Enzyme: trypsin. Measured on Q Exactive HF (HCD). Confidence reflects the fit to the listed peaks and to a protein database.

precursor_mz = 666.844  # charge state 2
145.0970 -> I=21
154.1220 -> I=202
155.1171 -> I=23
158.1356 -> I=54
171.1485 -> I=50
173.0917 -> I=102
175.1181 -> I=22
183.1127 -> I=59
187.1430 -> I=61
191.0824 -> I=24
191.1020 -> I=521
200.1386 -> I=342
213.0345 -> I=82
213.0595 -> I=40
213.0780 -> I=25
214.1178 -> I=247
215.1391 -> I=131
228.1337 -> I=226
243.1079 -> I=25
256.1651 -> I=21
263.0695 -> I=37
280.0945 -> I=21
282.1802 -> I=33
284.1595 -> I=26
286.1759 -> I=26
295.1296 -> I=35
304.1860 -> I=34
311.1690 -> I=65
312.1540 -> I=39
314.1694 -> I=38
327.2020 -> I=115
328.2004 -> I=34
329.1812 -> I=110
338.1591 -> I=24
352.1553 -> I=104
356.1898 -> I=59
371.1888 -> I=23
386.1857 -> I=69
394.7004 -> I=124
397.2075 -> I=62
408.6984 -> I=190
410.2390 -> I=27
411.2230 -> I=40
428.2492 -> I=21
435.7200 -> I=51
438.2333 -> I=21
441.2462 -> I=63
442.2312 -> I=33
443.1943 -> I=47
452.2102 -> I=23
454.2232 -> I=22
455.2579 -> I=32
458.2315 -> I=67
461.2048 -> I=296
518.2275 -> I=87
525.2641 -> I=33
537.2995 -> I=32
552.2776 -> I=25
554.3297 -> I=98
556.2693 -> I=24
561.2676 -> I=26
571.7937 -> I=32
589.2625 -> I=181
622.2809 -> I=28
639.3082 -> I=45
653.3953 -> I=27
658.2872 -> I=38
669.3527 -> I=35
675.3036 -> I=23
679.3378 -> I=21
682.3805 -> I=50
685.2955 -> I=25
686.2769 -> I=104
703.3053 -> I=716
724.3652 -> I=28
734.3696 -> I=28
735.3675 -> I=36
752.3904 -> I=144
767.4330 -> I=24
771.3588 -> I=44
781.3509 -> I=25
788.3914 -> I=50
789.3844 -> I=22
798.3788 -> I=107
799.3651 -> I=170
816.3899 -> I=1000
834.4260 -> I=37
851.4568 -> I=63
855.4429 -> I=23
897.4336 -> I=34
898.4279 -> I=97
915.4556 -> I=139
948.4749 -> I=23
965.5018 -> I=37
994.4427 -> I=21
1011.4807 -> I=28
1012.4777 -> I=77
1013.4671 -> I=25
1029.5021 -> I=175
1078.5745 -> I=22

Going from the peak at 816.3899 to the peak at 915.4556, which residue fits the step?
The spacing of 99.0657 matches valine (V), whose residue mass is 99.0684.

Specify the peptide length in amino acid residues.
The peptide has 12 residues.

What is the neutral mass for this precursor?
By the relation M = (m/z − 1.00728) × 2, M is 1331.673 Da.

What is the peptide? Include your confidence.
M[Oxidation]DK[Butyryl]GANIVNITA - 90%

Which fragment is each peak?
b7 816.39, b6 703.31, y2 191.10, internal-NI-CO 200.14, b3 461.20, internal-VN 214.12, internal-NI 228.13, b7++ 408.70, b5 589.26, b9 1029.50, b7-NH3 799.37, b7-CH4SO 752.39, b8 915.46, internal-IT 215.14, internal-K[Butyryl]GA 327.20, internal-NIT 329.18, b7-H2O 798.38, b6-NH3 686.28, b6++ 352.16, y2-H2O 173.09, b8-NH3 898.43, b4 518.23, b9-NH3 1012.48, b8++ 458.23, internal-NIT-H2O 311.17, b8-CH4SO 851.46, internal-K[Butyryl]GAN 441.25, b3-CH4SO 397.21, internal-IT-CO 187.14, internal-GANI 356.19, a7 788.39, b3-H2O 443.19, b6-CH4SO 639.31, internal-DK[Butyryl] 314.17, b9-CH4SO 965.50, b2 263.07, y3 304.19, internal-DK[Butyryl]GA 442.23, b5-CH4SO 525.26, b10++ 571.79, b9-H2O 1011.48, y3-H2O 286.18, a5 561.27, internal-GAN 243.11, b6-H2O 685.30, internal-DK[Butyryl]G 371.19, internal-K[Butyryl]G 256.17, internal-VNIT 428.25

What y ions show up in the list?
y2 and y3.

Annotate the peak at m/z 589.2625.
The signal at m/z 589.2625 corresponds to b5, namely the first 5 residues (MDKGA), charge 1+.

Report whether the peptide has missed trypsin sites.
Zero.